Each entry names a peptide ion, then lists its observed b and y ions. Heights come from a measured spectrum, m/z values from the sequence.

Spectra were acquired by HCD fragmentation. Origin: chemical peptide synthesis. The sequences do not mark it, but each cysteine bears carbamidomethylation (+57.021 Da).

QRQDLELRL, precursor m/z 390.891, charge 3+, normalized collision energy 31
```
530.330 : 999 (y4+)
401.287 : 919 (y3+)
528.253 : 868 (b4+)
288.203 : 515 (y2+)
285.167 : 131 (b2+)
643.414 : 121 (y5+)
264.630 : 111 (b4++)
641.337 : 81 (b5+)
413.226 : 61 (b3+)
521.804 : 61 (y8++)
132.102 : 50 (y1+)
758.441 : 30 (y6+)
```

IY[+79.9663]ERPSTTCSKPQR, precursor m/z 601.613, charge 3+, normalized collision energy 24
```
400.230 : 999 (y3+)
723.860 : 639 (y12++)
581.288 : 599 (y10++)
702.305 : 589 (b11++)
845.374 : 519 (y13++)
615.357 : 390 (y5+)
659.338 : 380 (y11++)
775.388 : 270 (y6+)
357.121 : 250 (b2+)
388.198 : 250 (y6++)
514.726 : 240 (b8++)
594.741 : 200 (b9++)
642.265 : 190 (b4+)
438.721 : 180 (y7++)
175.119 : 90 (y1+)
486.164 : 90 (b3+)
308.182 : 80 (y5++)
464.202 : 70 (b7++)
814.861 : 70 (b13++)
876.436 : 70 (y7+)
489.245 : 60 (y8++)
528.325 : 60 (y4+)
264.666 : 40 (y4++)
```

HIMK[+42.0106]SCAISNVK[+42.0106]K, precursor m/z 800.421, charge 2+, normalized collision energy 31
```
1349.692 : 999 (y11+)
251.150 : 909 (b2+)
317.218 : 669 (y2+)
1048.546 : 420 (y9+)
617.362 : 360 (y5+)
1283.624 : 360 (b11+)
870.396 : 320 (b7+)
983.480 : 300 (b8+)
552.296 : 120 (b4+)
1184.555 : 120 (b10+)
1218.651 : 120 (y10+)
147.113 : 110 (y1+)
1462.776 : 110 (y12+)
530.330 : 80 (y4+)
```

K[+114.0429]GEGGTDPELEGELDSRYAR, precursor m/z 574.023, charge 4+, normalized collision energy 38
```
654.831 : 999 (y11++)
326.680 : 769 (y5++)
533.767 : 759 (y9++)
598.289 : 719 (y10++)
719.352 : 440 (y12++)
759.327 : 370 (b7+)
767.878 : 360 (y13++)
429.209 : 190 (b3+)
175.119 : 180 (y1+)
440.735 : 130 (y7++)
512.255 : 110 (y13+++)
985.422 : 110 (b9+)
652.353 : 100 (y5+)
543.252 : 90 (b5+)
644.300 : 90 (b6+)
409.219 : 80 (y3+)
486.231 : 80 (b4+)
300.167 : 70 (b2+)
384.193 : 50 (y6++)
505.257 : 50 (y8++)
246.156 : 30 (y2+)
380.167 : 20 (b7++)
767.379 : 20 (y6+)
825.392 : 20 (y14++)
856.380 : 20 (b8+)
1066.528 : 10 (y9+)
```

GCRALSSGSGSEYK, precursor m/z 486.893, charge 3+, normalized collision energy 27
```
727.326 : 999 (y7+)
583.272 : 739 (y5+)
558.282 : 709 (b5+)
670.304 : 609 (y6+)
814.358 : 549 (y8+)
645.314 : 440 (b6+)
901.390 : 380 (y9+)
310.176 : 370 (y2+)
445.198 : 330 (b4+)
526.251 : 200 (y4+)
732.346 : 190 (b7+)
789.367 : 190 (b8+)
279.644 : 150 (b5++)
323.160 : 130 (b6++)
335.656 : 130 (y6++)
374.160 : 100 (b3+)
407.682 : 90 (y8++)
621.310 : 90 (y12++)
147.113 : 80 (y1+)
439.219 : 70 (y3+)
366.677 : 50 (b7++)
364.167 : 40 (y7++)
395.187 : 40 (b8++)
451.199 : 40 (y9++)
223.102 : 30 (b4++)
438.703 : 30 (b9++)
187.584 : 20 (b3++)
292.140 : 10 (y5++)
876.399 : 10 (b9+)
```

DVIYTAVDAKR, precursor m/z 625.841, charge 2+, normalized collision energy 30
```
923.495 : 999 (y8+)
760.431 : 859 (y7+)
215.103 : 679 (b2+)
328.187 : 500 (b3+)
659.383 : 440 (y6+)
518.793 : 410 (y9++)
462.251 : 370 (y8++)
1036.579 : 250 (y9+)
588.346 : 240 (y5+)
489.278 : 140 (y4+)
374.251 : 130 (y3+)
380.719 : 90 (y7++)
175.119 : 70 (y1+)
491.250 : 50 (b4+)
568.327 : 40 (y10++)
592.298 : 40 (b5+)
303.214 : 20 (y2+)
762.403 : 20 (b7+)
```